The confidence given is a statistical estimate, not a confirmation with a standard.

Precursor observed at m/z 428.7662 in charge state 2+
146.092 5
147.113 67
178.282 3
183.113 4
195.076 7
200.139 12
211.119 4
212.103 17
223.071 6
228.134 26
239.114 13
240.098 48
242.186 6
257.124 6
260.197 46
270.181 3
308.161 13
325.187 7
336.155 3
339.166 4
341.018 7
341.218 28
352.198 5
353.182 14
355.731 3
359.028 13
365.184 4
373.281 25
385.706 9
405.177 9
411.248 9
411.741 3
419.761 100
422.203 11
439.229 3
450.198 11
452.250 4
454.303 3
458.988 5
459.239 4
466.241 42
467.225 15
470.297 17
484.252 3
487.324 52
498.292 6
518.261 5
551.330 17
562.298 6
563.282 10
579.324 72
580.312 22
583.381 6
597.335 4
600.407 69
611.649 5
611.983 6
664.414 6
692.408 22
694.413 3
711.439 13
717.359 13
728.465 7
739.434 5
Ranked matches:
- QQLNLLK [99%]
Modified residues: none; Theoretical neutral mass: 855.5178 Da; Mass error: +0.1 ppm; Explained intensity: 74%; Bond coverage: 6 of 6; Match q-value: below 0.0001
Marked peaks: 147.11 (y1), 260.20 (y2), 373.28 (y3), 487.32 (y4), 600.41 (y5), 728.47 (y6), 257.12 (b2), 484.25 (b4), 597.34 (b5), 242.19 (y2-H2O), 470.30 (y4-NH3), 583.38 (y5-NH3), 711.44 (y6-NH3), 239.11 (b2-H2O), 240.10 (b2-NH3), 352.20 (b3-H2O), 353.18 (b3-NH3), 466.24 (b4-H2O), 467.23 (b4-NH3), 579.32 (b5-H2O), 580.31 (b5-NH3), 692.41 (b6-H2O), 419.76 (p-H2O 2+), 200.14 (int(LN-CO)), 228.13 (int(LN)), 341.22 (int(LNL)), 454.30 (int(LNLL))

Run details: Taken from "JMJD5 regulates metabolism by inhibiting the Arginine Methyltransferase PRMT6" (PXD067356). The study's record names Homo sapiens and Mus musculus. Sample details: genotype: JMJD5 catalytically dead mutant. The peptides result from digestion with trypsin. The spectra come from Orbitrap Fusion Lumos, and fragmentation was by HCD.